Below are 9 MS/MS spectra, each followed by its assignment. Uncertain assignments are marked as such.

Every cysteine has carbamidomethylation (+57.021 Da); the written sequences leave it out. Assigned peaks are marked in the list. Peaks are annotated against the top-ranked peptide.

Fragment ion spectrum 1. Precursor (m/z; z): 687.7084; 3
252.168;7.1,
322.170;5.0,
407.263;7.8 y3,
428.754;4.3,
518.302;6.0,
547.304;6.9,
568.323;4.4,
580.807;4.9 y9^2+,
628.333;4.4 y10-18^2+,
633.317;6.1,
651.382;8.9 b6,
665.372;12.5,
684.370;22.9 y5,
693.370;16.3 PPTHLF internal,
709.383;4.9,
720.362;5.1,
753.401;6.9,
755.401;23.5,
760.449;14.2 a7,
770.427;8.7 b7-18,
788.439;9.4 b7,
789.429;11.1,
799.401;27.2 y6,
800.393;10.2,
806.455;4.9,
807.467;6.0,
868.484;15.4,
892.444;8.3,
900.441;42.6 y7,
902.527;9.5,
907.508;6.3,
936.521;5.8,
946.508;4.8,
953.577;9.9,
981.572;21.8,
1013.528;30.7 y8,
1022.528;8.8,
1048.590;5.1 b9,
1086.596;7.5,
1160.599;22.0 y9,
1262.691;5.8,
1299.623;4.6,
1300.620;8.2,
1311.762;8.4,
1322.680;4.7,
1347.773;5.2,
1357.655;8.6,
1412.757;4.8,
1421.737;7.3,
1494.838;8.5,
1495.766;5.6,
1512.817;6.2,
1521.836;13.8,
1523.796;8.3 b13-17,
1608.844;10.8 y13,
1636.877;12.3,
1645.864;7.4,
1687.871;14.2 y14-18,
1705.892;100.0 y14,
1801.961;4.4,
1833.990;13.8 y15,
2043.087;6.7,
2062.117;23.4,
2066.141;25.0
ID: NLKPPTHLFLTN[Deamidated]YNLFK [98%]

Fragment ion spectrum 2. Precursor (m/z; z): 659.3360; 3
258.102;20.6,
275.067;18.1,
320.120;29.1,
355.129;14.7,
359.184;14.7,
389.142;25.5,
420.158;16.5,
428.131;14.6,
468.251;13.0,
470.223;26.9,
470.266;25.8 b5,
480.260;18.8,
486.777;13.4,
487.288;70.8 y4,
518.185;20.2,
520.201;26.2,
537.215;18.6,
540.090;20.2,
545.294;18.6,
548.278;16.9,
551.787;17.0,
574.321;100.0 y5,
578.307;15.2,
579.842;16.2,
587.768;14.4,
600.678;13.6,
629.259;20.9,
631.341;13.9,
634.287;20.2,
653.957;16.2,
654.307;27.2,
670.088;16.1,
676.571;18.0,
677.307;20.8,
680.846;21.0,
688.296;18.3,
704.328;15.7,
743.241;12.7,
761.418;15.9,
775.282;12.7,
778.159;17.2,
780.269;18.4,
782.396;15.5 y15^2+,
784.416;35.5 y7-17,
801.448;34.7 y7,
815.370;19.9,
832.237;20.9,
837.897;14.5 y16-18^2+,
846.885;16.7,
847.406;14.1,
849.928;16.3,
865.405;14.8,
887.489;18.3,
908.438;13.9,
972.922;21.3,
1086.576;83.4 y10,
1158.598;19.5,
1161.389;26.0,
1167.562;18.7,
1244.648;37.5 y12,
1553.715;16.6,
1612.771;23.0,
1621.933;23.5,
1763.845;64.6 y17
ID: LVAEGFDSAN[Deamidated]GINISPDKK [80%]; or something unlisted [20%]

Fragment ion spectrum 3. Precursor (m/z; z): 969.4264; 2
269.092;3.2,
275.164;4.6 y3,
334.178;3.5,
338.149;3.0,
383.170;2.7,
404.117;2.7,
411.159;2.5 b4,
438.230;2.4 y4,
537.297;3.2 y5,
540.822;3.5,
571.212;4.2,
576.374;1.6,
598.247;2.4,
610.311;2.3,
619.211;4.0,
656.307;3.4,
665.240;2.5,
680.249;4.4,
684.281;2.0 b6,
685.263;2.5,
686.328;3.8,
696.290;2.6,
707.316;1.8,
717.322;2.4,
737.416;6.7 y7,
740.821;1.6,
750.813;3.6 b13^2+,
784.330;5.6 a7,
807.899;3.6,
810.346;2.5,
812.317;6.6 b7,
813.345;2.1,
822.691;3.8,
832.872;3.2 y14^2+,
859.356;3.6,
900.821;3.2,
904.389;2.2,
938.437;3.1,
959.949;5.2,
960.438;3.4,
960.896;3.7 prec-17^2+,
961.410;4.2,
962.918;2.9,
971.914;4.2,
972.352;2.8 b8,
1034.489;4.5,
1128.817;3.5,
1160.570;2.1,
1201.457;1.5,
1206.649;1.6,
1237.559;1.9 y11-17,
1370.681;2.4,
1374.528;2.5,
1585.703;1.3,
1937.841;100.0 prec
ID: DGTHCLQCNN[Deamidated]SLVYGAK [65%]; or DGTHCLQCN[Deamidated]NSLVYGAK [25%]
The fragments leave the site open.

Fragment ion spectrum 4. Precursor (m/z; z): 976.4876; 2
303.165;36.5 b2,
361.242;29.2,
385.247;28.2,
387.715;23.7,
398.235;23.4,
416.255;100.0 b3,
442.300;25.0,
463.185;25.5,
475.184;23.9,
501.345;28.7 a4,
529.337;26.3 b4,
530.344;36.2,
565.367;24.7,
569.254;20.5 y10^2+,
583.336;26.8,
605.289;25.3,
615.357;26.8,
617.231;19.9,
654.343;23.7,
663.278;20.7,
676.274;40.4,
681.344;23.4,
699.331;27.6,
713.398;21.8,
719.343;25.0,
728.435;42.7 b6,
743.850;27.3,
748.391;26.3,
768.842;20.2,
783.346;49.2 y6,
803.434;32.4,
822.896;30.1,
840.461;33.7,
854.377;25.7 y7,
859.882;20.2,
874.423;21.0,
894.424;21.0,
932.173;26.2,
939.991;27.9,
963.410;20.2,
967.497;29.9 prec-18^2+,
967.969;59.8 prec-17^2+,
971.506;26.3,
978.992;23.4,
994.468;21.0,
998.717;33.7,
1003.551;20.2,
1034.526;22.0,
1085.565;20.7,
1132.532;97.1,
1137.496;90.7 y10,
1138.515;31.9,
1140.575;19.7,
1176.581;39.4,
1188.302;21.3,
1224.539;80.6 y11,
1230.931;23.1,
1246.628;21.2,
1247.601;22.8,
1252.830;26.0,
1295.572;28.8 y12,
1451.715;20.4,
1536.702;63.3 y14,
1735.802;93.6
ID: [Delta:H(2)C(2)]-LYILQASPADAGEYVCR [90%]

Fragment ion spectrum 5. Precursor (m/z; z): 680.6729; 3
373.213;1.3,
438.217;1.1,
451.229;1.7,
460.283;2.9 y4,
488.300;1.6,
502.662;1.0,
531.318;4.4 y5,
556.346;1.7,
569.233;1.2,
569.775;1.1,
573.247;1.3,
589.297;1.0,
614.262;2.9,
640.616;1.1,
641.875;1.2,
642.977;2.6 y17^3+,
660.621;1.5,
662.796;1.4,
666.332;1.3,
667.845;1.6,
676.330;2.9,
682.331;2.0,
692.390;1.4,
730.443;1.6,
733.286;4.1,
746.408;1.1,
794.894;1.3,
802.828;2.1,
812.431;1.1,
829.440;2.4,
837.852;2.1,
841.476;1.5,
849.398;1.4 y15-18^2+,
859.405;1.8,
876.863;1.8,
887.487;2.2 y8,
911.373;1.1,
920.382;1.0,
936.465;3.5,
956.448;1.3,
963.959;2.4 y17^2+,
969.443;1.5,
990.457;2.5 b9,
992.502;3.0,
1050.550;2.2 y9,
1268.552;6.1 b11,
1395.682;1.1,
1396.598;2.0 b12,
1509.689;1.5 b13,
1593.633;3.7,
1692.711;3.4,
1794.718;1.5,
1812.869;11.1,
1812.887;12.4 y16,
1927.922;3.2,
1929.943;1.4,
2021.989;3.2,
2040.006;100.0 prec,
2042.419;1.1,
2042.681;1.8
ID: LNPQTGLIDYDQLALTAR and a calcium ion in place of two protons (+37.947 Da), position not fixed by the fragments [40%]; or something unlisted [60%]

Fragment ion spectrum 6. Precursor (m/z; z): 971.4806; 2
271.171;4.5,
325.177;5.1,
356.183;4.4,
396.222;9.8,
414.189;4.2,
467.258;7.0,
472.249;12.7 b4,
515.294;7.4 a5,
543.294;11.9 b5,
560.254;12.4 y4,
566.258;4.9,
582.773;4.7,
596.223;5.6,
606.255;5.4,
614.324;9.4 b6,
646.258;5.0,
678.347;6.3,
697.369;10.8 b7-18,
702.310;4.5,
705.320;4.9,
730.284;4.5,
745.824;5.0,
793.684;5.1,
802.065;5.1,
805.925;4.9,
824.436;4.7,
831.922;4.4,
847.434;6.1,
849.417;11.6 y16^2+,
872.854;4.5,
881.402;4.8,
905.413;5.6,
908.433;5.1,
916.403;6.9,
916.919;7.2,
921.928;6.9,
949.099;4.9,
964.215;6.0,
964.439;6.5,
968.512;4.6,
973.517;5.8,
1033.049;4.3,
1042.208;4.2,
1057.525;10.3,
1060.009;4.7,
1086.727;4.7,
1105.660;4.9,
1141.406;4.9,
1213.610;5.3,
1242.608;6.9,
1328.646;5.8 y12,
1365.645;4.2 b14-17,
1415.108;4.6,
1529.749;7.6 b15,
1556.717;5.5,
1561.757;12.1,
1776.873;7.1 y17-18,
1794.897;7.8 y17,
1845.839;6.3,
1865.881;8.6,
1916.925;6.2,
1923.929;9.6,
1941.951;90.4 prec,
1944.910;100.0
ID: FPQVAATGDGPDIIFWAH [80%]; or something unlisted [20%]

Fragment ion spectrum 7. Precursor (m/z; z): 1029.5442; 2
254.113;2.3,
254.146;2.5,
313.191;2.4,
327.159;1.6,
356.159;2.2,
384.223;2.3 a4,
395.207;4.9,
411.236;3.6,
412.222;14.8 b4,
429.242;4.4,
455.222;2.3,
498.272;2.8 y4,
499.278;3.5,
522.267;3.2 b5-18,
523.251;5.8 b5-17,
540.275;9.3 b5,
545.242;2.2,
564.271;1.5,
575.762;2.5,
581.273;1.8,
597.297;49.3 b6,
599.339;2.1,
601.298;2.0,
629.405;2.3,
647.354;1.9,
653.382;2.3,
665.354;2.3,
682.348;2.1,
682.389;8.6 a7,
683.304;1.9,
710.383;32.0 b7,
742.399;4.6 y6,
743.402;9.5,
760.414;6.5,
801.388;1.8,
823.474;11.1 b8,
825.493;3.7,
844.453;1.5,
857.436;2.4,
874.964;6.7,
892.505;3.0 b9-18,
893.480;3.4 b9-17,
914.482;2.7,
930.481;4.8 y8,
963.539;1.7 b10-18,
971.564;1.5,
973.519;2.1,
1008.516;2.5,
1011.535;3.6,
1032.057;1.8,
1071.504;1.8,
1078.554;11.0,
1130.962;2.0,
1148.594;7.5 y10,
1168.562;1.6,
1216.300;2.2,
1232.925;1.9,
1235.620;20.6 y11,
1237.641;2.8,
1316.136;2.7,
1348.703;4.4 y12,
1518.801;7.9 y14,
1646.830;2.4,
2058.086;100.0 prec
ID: [Delta:H(2)C(2)]-LGNTQGIISAFSTIMSVHR [90%]

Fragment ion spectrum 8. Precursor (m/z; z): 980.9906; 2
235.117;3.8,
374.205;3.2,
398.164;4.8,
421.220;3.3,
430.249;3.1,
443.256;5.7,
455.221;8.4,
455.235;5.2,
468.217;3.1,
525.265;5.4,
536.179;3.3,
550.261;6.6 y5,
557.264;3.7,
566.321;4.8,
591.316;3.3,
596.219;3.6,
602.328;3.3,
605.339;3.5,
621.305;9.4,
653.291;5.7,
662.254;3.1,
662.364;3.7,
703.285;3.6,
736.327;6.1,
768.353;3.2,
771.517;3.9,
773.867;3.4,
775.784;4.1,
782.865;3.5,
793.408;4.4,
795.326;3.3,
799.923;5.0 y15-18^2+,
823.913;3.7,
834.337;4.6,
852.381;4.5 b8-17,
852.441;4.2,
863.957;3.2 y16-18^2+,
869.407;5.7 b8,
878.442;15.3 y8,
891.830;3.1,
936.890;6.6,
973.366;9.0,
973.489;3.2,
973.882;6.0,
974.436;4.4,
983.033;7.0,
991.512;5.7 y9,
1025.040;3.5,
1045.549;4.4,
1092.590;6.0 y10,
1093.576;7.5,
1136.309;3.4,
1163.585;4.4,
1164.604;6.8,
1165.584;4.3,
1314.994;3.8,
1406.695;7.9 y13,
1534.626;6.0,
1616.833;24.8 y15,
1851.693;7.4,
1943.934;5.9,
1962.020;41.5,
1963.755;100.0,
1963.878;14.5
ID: TDQPLDQATISLQMGTNK [80%]; or something unlisted [20%]

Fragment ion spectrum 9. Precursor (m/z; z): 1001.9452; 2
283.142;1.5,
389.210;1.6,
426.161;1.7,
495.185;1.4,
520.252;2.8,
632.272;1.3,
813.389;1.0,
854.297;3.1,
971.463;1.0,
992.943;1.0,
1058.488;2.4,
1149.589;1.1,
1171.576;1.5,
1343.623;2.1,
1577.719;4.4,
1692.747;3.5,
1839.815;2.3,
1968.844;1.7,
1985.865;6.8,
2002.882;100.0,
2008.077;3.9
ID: none found

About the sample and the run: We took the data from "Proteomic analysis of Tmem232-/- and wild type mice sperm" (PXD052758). This sample is of Mus musculus origin. The protease here was trypsin. Recorded on timsTOF Pro. Fragments with a clear isotope pattern were recalculated as singly charged ions.